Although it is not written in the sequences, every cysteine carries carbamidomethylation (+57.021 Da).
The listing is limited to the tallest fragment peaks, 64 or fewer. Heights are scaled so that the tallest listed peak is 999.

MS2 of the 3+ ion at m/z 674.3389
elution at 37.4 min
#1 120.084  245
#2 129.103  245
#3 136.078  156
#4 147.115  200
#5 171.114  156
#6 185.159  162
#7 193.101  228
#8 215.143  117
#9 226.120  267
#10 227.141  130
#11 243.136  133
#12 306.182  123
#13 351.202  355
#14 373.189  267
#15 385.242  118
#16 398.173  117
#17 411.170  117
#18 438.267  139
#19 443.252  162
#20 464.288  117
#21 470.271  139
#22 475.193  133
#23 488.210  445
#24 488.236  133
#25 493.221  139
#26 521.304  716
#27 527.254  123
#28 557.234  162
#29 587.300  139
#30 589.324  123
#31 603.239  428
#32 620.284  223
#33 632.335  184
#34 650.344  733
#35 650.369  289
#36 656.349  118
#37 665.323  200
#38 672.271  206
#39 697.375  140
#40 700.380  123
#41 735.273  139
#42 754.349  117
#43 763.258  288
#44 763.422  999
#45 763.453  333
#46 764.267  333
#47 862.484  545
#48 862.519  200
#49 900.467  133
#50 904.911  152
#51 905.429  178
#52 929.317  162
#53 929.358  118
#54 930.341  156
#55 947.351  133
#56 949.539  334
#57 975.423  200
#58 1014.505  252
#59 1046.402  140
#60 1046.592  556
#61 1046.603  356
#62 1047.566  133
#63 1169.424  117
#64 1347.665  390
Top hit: LVPQFDDCPSVIEGLGFK
How sure: near certain
Monoisotopic mass: 2019.9976 Da
Precursor error: -1.3 ppm
Explained intensity: 40%
Cleavages seen: 11 of 17
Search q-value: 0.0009
Peak identities:
- y1, 147.115
- y3, 351.202
- y4, 464.288
- y5, 521.304
- y6, 650.344
- y7, 763.422
- y8, 862.519
- y9, 949.539
- y10, 1046.592
- b4, 438.267
- b6, 700.380
- b8, 975.423
- y1-H2O, 129.103
- y6-H2O, 632.335
- int. PQF, 373.189
- int. PQFDD, 603.239
- immonium F, 120.084

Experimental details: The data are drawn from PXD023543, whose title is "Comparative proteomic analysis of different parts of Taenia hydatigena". In terms of species, the sample is from Taenia hydatigena. Cyst parts ground in liquid nitrogen with protease inhibitors, centrifuged, filtered; SDS-PAGE, gel bands in-gel digested; nanoLC-MS/MS on LTQ Orbitrap Velos, DDA top 8, HCD; Mascot search against Taenia solium database, iBAQ label-free quantification. Digestion of the proteins employed trypsin.